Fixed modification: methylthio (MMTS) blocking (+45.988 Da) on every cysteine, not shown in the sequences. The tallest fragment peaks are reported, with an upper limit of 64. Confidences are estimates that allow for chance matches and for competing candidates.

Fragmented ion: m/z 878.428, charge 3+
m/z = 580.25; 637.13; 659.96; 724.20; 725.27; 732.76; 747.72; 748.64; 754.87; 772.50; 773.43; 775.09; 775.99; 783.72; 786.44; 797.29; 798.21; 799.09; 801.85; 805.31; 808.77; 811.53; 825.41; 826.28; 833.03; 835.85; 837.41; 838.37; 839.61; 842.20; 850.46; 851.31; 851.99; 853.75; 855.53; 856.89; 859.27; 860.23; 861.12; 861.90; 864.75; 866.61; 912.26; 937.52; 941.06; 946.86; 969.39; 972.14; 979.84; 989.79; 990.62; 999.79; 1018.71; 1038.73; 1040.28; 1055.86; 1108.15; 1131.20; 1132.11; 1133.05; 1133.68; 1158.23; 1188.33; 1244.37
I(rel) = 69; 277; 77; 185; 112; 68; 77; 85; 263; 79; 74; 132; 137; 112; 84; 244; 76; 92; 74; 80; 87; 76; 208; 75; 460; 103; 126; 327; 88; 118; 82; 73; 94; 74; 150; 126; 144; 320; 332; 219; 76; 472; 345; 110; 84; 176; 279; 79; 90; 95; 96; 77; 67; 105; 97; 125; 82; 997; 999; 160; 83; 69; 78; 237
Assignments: y5 = 580.25; y6 = 637.13; y7 = 724.20; y8 = 825.41; y9 = 912.26; y10 = 969.39; y11 = 1040.28; y16 2+ = 837.41; y19 2+ = 979.84; b14 2+ = 732.76; b15 2+ = 797.29; b16 2+ = 833.03; b17 2+ = 861.12; b22 2+ = 1055.86; b25 2+ = 1244.37; y7 isotope = 725.27; y8 isotope = 826.28
Interpretation: VVAGVLHLGNIDFEEAGSTSGGCNLK (0.99)
Mods: only the fixed ones
Elemental formula: C112H181N31O38S2
Monoisotopic mass: 2632.2625 Da
Intensity explained: 31%
Source protein: Unconventional myosin-VI (MYO6, Q9UM54)
Residues: 340-365
Order taken from the database: V1-H7, L8-N10, I11-E14, C23-L25

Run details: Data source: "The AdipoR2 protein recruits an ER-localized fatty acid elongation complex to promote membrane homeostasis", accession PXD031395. The study covers Caenorhabditis elegans and Homo sapiens. Experimental condition: material: whole worms; genotype: HA::PAQR-2 (endogenous tag); extract: anti-HA immunoprecipitate; method: Orbitrap Fusion, CID ion trap. The digesting enzyme was trypsin. MS/MS fragmentation: CID. Low-resolution MS/MS; allow 0.5 m/z on fragment masses.